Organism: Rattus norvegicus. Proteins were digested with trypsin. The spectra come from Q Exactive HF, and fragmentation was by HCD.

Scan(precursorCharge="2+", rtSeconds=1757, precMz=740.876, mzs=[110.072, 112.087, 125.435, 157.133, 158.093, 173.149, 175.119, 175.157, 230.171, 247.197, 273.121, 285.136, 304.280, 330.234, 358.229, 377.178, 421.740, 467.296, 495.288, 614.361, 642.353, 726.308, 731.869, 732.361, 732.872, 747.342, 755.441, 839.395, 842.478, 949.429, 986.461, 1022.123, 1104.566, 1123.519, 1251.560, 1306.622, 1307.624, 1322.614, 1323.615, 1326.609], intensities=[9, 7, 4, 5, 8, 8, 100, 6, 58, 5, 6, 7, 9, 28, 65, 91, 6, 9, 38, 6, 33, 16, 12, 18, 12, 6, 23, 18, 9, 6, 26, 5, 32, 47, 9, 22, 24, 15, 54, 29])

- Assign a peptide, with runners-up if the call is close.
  {"[TMT6plex]-QHFISFDSDR": "99%"}

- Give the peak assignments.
  immonium H at 110.072 | immonium R-17 at 112.087 | y1-17 at 158.093 | y1 at 175.119 | cleaved tag at 230.171 | y2-17 at 273.121 | int(HF) at 285.136 | a1 at 330.234 | b1 at 358.229 | y3 at 377.178 | b5^2 at 421.740 | a2 at 467.296 | b2 at 495.288 | a3 at 614.361 | b3 at 642.353 | y6 at 726.308 | parent-18^2 at 731.869 | parent-17^2 at 732.361 | b4 at 755.441 | y7 at 839.395 | b5 at 842.478 | y8 at 986.461 | b7 at 1104.566 | y9 at 1123.519 | b9 at 1306.622 | b9 isotope at 1307.624

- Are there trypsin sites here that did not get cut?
  The peptide contains none.

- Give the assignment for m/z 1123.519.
  The peak at m/z 1123.519 is assigned to y9, which represents the last 9 residues (HFISFDSDR), charge 1+.